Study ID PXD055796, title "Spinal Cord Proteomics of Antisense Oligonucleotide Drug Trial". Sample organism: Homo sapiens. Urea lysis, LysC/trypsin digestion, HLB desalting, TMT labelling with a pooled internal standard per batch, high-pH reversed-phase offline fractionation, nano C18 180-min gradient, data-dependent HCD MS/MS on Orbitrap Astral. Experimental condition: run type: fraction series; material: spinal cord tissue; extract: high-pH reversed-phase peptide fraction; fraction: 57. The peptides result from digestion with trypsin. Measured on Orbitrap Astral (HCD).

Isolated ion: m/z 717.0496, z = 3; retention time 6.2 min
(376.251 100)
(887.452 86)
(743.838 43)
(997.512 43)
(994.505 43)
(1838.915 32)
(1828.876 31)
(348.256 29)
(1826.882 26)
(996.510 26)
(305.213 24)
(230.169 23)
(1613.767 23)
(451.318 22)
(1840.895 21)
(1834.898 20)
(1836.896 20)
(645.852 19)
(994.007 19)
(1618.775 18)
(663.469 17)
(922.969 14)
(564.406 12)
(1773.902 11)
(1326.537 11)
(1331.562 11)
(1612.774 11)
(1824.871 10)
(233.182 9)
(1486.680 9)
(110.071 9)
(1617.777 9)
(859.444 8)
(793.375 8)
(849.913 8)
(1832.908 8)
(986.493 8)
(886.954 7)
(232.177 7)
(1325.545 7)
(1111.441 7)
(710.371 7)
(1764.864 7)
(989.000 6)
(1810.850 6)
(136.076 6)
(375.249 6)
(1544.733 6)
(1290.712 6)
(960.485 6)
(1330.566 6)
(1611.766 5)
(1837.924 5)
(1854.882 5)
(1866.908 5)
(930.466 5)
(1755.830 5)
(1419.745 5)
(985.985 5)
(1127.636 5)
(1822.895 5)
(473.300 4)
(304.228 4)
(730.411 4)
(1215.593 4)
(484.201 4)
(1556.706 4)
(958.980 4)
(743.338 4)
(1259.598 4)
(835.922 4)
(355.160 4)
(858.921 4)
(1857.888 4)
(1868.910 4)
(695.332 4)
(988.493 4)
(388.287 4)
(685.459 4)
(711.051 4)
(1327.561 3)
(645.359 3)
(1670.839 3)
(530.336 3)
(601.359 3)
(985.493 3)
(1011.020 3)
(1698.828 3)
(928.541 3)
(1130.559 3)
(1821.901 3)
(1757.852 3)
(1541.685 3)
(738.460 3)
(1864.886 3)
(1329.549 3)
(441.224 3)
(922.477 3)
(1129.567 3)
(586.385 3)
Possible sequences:
1. [TMTpro]-APGAEEYAQQDVLK[TMTpro] + a sodium ion in place of a proton (+21.982 Da) (site open) - 0.90
From protein: 2',3'-cyclic-nucleotide 3'-phosphodiesterase (CNP, P09543)
Protein's organism: Homo sapiens
Measured neutral mass: 2148.127 Da
Peaks accounted for: 136.076 (immonium Y), 305.213 (tag ion), 348.256 (a1), 355.160 (internal-PGAE), 376.251 (b1), 451.318 (y1), 473.300 (b2), 484.201 (internal-PGAEE), 530.336 (b3), 564.406 (y2), 601.359 (b4), 645.852 (y8(2+)), 663.469 (y3), 710.371 (y9(2+)), 711.051 (p-H2O(3+)), 730.411 (b5), 859.444 (b6), 887.452 (y13(2+)), 928.541 (y5), 1127.636 (y7), 1290.712 (y8), 1419.745 (y9), 1486.680 (b11), 1670.839 (a13), 1698.828 (b13), 1773.902 (y13)